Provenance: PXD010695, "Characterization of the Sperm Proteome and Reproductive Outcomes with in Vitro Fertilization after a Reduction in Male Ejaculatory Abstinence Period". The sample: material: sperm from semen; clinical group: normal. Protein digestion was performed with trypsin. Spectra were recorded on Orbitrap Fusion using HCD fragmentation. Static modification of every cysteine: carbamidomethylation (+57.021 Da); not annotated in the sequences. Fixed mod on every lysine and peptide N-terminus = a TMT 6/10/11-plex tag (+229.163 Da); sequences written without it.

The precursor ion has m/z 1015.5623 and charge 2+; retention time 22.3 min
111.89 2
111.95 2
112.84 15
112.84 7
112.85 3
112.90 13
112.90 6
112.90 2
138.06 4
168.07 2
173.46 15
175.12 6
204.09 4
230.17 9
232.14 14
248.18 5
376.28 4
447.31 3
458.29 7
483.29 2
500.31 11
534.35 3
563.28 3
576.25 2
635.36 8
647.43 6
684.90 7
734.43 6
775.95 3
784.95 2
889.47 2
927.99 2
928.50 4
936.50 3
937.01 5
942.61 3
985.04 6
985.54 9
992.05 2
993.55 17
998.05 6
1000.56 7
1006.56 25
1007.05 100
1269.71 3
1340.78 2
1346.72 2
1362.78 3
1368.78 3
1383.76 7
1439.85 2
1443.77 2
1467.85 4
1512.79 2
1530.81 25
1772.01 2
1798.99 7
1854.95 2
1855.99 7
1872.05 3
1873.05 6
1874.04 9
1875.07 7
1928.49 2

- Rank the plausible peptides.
  NRPSSGSLIQVVTTEGR - 99%

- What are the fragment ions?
  175.12 = y1; 232.14 = y2; 563.28 = y5; 889.47 = y8; 1346.72 = y13; 1530.81 = y15; 500.31 = b2; 1269.71 = b10; 635.36 = b10++; 1368.78 = b11; 684.90 = b11++; 1467.85 = b12; 734.43 = b12++; 784.95 = b13++; 1798.99 = b15; 1855.99 = b16; 928.50 = b16++; 985.54 = y9-NH3; 1512.79 = y15-H2O; 483.29 = b2-NH3; 775.95 = b13-H2O++; 1340.78 = a11; 1439.85 = a12; 1006.56 = precursor-H2O++; 1007.05 = precursor-NH3++; 230.17 = intact tag

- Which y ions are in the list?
  y1, y2, y5, y8, y13 and y15.